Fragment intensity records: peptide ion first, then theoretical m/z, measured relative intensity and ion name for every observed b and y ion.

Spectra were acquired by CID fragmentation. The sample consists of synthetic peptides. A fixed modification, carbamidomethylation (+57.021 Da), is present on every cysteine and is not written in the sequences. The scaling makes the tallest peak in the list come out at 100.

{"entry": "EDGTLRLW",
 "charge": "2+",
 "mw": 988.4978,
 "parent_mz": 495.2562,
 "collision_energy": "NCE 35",
 "mz": [474.282, 205.097, 587.366, 318.181, 785.415, 745.436, 373.221, 672.331, 245.077, 344.711, 403.146, 393.211, 688.414, 516.230, 430.735, 302.098],
 "intensity": [100, 75, 62, 53, 26, 18, 10, 10, 7, 7, 7, 4, 4, 3, 2, 1],
 "label": ["y3", "y1", "y4", "y2", "b7", "y6", "y6^2", "b6", "b2", "y5^2", "b4", "b7^2", "y5", "b5", "y7^2", "b3"]}

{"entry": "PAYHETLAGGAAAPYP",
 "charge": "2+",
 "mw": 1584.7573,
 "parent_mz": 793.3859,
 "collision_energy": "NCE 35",
 "mz": [1139.548, 1068.511, 447.224, 883.431, 518.261, 703.341, 774.378, 812.394, 940.452, 570.278, 997.474, 534.759, 699.310, 646.320, 332.160, 598.262, 654.323, 735.854, 887.462, 988.510, 469.219, 589.298, 744.859, 1117.552, 499.241, 1254.611],
 "intensity": [100, 38, 24, 22, 16, 14, 12, 9, 9, 8, 7, 6, 6, 5, 3, 3, 3, 3, 3, 3, 2, 2, 2, 2, 1, 1],
 "label": ["b12", "b11", "y4", "b8", "y5", "y8", "y9", "b7", "b9", "b12^2", "b10", "b11^2", "b6", "y7", "b3", "b5", "b14^2", "b15^2", "y10", "y11", "b4", "y6", "y15^2", "y12", "b10^2", "y13"]}

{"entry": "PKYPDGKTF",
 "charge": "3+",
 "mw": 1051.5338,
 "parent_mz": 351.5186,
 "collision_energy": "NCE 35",
 "mz": [444.235, 301.153, 329.663, 332.669, 166.086, 452.250, 478.248, 393.711, 226.155, 389.218, 267.134, 414.200, 567.277, 664.330, 284.142, 395.229, 601.298],
 "intensity": [100, 37, 35, 26, 23, 21, 17, 9, 5, 5, 4, 4, 4, 3, 1, 1, 1],
 "label": ["b8^2", "b5^2", "b6^2", "y6^2", "y1", "y4", "y8^2", "b7^2", "b2", "b3", "y2", "y7^2", "y5", "y6", "y5^2", "y3", "b5"]}

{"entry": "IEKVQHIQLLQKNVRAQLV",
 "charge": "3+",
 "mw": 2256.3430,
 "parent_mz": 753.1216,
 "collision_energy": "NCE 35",
 "mz": [944.068, 894.534, 830.504, 1008.115, 685.436, 735.415, 799.478, 927.573, 705.433, 586.367, 1055.632, 470.297, 914.549, 950.068, 545.324, 836.499, 848.499, 729.943, 761.975, 1014.097, 601.866, 1070.639, 1072.637, 584.862, 1089.641, 1168.716, 1202.726, 424.753, 488.782, 598.356, 665.896, 976.557, 243.134, 641.404, 371.229, 464.290, 528.320, 1281.800, 430.266, 786.965, 1330.784, 1409.859, 368.211],
 "intensity": [100, 73, 62, 62, 47, 45, 44, 27, 22, 19, 19, 16, 15, 15, 14, 14, 14, 12, 12, 11, 10, 10, 10, 8, 8, 8, 8, 7, 7, 7, 7, 7, 5, 5, 4, 4, 4, 4, 3, 3, 3, 3, 1],
 "label": ["y16^2", "y15^2", "y14^2", "y17^2", "y6", "b6", "y7", "y8", "y12^2", "y5", "y9", "b4", "b15^2", "b16^2", "b9^2", "b14^2", "b7", "b12^2", "y13^2", "b17^2", "b10^2", "b18^2", "y18^2", "y10^2", "b9", "y10", "b10", "b7^2", "b8^2", "b5", "b11^2", "b8", "b2", "y11^2", "b3", "y8^2", "y9^2", "y11", "y4", "b13^2", "b11", "y12", "b6^2"]}

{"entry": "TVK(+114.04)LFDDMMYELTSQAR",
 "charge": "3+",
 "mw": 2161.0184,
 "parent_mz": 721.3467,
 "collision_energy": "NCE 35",
 "mz": [562.294, 461.247, 851.397, 958.942, 675.378, 744.331, 994.461, 703.414, 800.873, 804.421, 374.215, 679.810, 246.156, 967.484, 981.458, 1195.549, 443.261, 484.246, 556.345, 598.278, 1064.508, 894.913, 818.441, 615.286, 933.468, 672.800, 860.389, 549.766, 730.313, 532.758, 1358.612, 1487.655, 402.714, 338.193, 1098.525, 352.211, 1229.565, 1600.739],
 "intensity": [100, 89, 82, 52, 48, 47, 39, 38, 36, 35, 31, 25, 22, 21, 18, 18, 15, 15, 13, 13, 11, 10, 9, 8, 8, 7, 7, 6, 6, 5, 5, 5, 4, 3, 3, 2, 2, 1],
 "label": ["y5", "y4", "b13^2", "b15^2", "y6", "b11^2", "b16^2", "b5", "b12^2", "y7", "y3", "b10^2", "y2", "y8", "y15^2", "b9", "b3", "y8^2", "b4", "b9^2", "b8", "b14^2", "b6", "y10^2", "b7", "y11^2", "y14^2", "y9^2", "y12^2", "b8^2", "b10", "b11", "y7^2", "y6^2", "y9", "b5^2", "y10", "b12"]}